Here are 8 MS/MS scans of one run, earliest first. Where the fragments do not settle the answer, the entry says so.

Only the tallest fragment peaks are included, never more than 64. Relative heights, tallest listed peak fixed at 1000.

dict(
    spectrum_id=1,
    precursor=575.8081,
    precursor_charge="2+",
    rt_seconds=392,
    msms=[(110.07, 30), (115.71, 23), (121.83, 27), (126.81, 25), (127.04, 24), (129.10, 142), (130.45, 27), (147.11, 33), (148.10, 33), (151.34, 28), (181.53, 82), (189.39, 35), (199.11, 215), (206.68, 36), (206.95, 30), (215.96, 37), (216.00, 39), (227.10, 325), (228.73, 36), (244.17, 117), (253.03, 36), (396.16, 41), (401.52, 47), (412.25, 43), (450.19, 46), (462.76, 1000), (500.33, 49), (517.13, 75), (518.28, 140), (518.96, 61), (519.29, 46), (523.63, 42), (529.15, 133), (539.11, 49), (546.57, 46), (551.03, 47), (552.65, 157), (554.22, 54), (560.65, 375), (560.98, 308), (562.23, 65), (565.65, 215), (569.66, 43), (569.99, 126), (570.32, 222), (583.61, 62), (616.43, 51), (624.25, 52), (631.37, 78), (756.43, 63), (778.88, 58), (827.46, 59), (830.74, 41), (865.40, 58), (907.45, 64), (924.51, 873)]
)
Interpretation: PEPTK(+27.99)SAPAPK 55%; or PEPT(+27.99)KSAPAPK 35%
Neutral mass: 1149.602 Da
Labelled peaks under the best match: {"y9(2+)": 462.76, "y9": 924.51, "b2": 227.10, "y6": 570.32, "a2": 199.11, "y1-H2O": 129.10, "y10-H2O(2+)": 518.28, "y2": 244.17, "b9": 907.45, "y8": 827.46, "y4": 412.25, "y1": 147.11}

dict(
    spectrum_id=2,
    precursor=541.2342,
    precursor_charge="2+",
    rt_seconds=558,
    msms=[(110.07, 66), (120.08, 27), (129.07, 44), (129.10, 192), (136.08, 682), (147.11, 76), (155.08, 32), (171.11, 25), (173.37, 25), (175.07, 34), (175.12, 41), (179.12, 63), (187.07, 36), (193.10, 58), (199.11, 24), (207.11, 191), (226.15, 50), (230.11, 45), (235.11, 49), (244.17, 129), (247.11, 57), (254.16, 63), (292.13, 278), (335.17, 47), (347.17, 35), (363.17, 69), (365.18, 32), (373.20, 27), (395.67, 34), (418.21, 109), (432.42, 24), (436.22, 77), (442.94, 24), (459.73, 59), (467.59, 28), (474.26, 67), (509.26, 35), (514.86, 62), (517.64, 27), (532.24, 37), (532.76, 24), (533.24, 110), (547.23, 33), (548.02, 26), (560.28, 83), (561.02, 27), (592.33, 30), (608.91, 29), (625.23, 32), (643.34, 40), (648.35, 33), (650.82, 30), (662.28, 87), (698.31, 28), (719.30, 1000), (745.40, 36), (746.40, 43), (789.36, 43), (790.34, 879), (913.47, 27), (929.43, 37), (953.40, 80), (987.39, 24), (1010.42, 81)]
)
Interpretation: AGYAGEDC(+71.04)PK 75%
Neutral mass: 1080.454 Da
Labelled peaks: {"y6": 719.30, "y7": 790.34, "immonium Y": 136.08, "b3": 292.13, "y1-H2O": 129.10, "YA-CO internal": 207.11, "y2": 244.17, "y4": 533.24, "y3": 418.21, "y5": 662.28, "y9": 1010.42, "y8": 953.40, "y1": 147.11, "b4": 363.17, "y2-H2O": 226.15, "YA internal": 235.11, "a4": 335.17, "b2": 129.07, "GE internal": 187.07, "y7(2+)": 395.67}

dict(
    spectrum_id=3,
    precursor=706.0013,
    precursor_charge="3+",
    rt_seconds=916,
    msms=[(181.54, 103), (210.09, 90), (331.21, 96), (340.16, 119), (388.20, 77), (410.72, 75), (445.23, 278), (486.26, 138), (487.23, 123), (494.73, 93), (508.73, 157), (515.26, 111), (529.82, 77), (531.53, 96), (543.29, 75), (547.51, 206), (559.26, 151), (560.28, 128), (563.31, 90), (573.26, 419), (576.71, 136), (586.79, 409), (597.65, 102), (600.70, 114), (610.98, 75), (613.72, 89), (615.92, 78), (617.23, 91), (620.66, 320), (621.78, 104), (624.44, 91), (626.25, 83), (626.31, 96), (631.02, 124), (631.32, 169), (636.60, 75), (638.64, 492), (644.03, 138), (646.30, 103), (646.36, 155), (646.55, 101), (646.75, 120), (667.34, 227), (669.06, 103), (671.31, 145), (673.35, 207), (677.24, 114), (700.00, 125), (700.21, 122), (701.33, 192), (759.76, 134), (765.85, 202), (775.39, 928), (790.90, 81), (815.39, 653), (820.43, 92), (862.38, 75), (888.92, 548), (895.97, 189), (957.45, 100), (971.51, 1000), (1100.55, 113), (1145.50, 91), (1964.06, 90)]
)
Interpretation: ASS(+79.97)PIKQSHEPVPDTSVEK 60%; or AS(+79.97)SPIKQSHEPVPDTSVEK 25%
Neutral mass: 2114.982 Da
Labelled peaks under the best match: {"y9": 971.51, "y7": 775.39, "b10(2+)": 573.26, "y4-NH3": 445.23, "prec-H3PO4(3+)": 673.35, "y16(2+)": 895.97, "b9(2+)": 508.73, "b12(2+)": 671.31, "y9(2+)": 486.26, "prec-H2O(3+)": 700.00, "y10": 1100.55, "b11(2+)": 621.78, "b6-H2O": 646.30, "y16(3+)": 597.65, "b10": 1145.50, "y5": 563.31, "y14(2+)": 790.90, "y7(2+)": 388.20}

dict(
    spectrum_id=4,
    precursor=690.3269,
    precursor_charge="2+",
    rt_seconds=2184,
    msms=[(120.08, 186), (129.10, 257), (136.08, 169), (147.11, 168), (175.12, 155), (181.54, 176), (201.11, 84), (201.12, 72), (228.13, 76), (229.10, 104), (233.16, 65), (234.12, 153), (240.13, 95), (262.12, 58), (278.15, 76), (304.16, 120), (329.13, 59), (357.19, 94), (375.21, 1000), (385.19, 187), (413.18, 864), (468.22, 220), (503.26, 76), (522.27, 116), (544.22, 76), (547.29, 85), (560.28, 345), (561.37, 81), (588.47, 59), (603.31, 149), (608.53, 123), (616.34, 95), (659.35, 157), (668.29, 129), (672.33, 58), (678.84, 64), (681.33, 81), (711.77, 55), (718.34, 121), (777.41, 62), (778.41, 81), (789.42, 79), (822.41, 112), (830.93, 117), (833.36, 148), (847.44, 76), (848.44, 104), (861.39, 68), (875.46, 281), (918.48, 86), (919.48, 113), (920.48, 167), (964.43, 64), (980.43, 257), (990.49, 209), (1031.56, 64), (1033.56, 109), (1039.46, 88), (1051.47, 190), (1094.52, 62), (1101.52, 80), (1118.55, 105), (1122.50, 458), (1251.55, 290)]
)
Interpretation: KEAAFDDAVEER 99%
Precursor mass error: +2.0 ppm; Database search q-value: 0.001; Neutral mass: 1378.639 Da; Termini: one end was not made by the enzyme
Labelled peaks: {"y10": 1122.50, "y11": 1251.55, "y8": 980.43, "y9": 1051.47, "immonium F": 120.08, "y1": 175.12, "y5": 603.31, "y7": 833.36, "y6": 718.34, "y2": 304.16, "b2-H2O": 240.13, "b5": 547.29}

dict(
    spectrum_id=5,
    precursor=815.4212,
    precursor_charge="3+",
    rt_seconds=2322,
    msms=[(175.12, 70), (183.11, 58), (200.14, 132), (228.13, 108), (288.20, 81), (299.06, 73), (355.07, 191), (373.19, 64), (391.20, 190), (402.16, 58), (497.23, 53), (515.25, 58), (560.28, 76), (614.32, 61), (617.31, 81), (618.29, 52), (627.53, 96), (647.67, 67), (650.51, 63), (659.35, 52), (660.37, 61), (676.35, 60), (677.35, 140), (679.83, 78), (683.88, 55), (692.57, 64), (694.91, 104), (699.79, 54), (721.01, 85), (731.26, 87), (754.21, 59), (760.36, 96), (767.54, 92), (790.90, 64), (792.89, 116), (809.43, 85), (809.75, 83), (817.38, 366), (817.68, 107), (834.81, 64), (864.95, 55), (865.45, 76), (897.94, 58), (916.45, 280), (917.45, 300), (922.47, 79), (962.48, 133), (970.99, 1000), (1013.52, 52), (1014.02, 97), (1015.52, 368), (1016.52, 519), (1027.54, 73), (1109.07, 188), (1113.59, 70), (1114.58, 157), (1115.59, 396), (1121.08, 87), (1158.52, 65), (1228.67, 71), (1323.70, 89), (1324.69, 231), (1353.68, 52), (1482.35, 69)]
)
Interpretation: QVYIPNYNKPNPN(+0.98)QISVNNVK 55%; or QVYIPNYNKPNPNQ(+0.98)ISVNNVK 40%
Neutral mass: 2443.242 Da
Labelled peaks under the best match: {"y17(2+)": 970.99, "y12": 1324.69, "b3": 391.20, "y19(2+)": 1109.07, "y17-NH3(2+)": 962.48, "a2": 200.14, "b2": 228.13, "prec-H2O(3+)": 809.43, "prec-NH3(3+)": 809.75, "PNYNK internal": 617.31, "y16(2+)": 922.47, "y15(2+)": 865.45, "y18(2+)": 1027.54, "y10": 1113.59, "b3-H2O": 373.19, "y6": 660.37, "y11(2+)": 614.32}

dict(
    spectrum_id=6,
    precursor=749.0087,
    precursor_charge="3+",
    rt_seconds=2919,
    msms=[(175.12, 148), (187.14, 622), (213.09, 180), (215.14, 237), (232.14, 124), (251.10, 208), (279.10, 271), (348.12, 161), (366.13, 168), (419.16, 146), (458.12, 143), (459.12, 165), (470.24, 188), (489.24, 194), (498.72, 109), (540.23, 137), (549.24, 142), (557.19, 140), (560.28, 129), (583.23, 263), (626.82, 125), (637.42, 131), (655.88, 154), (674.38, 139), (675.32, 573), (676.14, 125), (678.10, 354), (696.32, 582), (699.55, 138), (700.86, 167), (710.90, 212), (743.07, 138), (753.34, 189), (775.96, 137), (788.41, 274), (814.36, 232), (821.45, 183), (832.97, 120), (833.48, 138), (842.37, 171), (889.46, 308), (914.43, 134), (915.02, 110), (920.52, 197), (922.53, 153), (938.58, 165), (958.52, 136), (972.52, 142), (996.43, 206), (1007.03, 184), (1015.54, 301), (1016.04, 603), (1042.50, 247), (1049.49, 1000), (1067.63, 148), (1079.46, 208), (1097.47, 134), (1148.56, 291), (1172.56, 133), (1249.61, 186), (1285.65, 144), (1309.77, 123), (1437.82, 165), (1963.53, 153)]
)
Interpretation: HC(+57.02)E(+14.02)AAIGNETVC(+57.02)TLWQEGR 65%; or HC(+57.02)E(+14.02)AALGNETVC(+57.02)TLWQEGR 20%
Neutral mass: 2244.004 Da
Labelled peaks under the best match: {"y8": 1049.49, "b6": 696.32, "y5": 675.32, "y7": 889.46, "y9": 1148.56, "y6": 788.41, "b5": 583.23, "b10-H2O": 1079.46, "b9": 996.43, "y4": 489.24, "b7": 753.34, "y10": 1249.61, "y1": 175.12, "b10(2+)": 549.24, "b10-H2O(2+)": 540.23, "b10": 1097.47, "y2": 232.14, "b9(2+)": 498.72}

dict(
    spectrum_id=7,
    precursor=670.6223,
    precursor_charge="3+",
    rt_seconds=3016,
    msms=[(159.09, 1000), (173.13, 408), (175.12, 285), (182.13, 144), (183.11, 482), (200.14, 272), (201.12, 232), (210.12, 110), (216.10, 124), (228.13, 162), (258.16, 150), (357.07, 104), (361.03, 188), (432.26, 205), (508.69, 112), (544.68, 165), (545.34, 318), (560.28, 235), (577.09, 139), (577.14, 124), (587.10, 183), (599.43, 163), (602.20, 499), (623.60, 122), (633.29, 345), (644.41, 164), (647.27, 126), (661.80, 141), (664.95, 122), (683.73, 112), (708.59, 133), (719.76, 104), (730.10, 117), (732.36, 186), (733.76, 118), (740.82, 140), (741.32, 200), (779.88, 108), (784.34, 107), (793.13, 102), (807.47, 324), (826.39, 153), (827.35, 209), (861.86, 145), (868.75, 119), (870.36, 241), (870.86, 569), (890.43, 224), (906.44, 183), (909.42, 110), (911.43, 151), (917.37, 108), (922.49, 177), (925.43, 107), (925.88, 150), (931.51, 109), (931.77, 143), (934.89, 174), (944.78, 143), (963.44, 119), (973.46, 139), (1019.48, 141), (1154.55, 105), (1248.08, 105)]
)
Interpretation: AAQSGDYGGAGDDYVLGSLR with a calcium ion in place of two protons (+37.947 Da) (unlocalised) 40%
Neutral mass: 2008.845 Da
Labelled peaks: {"y7": 807.47, "y5": 545.34, "y1": 175.12, "y17(2+)": 870.36, "y4": 432.26, "y14(2+) M+1": 741.32, "y8": 922.49, "y6": 644.41, "y18-NH3(2+)": 925.88, "y14(2+)": 740.82, "b11-H2O": 917.37}

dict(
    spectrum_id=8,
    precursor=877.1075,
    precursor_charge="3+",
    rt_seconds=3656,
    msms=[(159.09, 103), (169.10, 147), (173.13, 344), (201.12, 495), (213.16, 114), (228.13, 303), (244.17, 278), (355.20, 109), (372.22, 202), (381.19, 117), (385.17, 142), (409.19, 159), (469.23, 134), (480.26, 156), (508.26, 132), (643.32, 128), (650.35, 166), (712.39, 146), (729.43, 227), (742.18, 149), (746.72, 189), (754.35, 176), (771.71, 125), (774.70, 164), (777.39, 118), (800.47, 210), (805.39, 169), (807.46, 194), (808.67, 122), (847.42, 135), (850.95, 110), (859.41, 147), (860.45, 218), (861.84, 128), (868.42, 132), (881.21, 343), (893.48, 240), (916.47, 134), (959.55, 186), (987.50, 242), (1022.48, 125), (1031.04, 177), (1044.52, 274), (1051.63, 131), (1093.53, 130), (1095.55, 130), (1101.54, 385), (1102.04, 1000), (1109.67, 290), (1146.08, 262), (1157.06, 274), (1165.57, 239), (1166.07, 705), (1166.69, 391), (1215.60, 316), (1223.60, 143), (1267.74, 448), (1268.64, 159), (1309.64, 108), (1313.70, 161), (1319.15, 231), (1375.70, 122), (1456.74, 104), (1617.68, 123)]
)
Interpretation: SLVQNNC(+57.02)LSRPN(+0.98)IFLC(+57.02)PEIEPK 35%
Neutral mass: 2628.301 Da
Labelled peaks: {"y18(2+) M+1": 1102.04, "b2": 201.12, "y18(2+)": 1101.54, "a2": 173.13, "y2": 244.17, "y17(2+)": 1044.52, "y19-NH3(2+)": 1157.06, "y16(2+)": 987.50, "y19(2+)": 1165.57, "y6": 712.39, "PEIE internal": 469.23, "y19(3+)": 777.39, "y14(2+)": 850.95, "y3-H2O": 355.20}

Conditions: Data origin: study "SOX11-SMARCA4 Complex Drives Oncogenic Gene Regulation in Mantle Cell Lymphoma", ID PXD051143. Organism of origin: Homo sapiens. Recorded for this sample: strain: JVM2; material: nuclear protein extract; genotype: BioID2-SOX11 fusion; treatment: doxycycline 0.1 ug/mL and biotin 50 uM; time: 24 h; extract: streptavidin pull-down of biotinylated proteins. The digestion used trypsin. The fragmentation method was HCD, and the measurements were made on Orbitrap Fusion Lumos.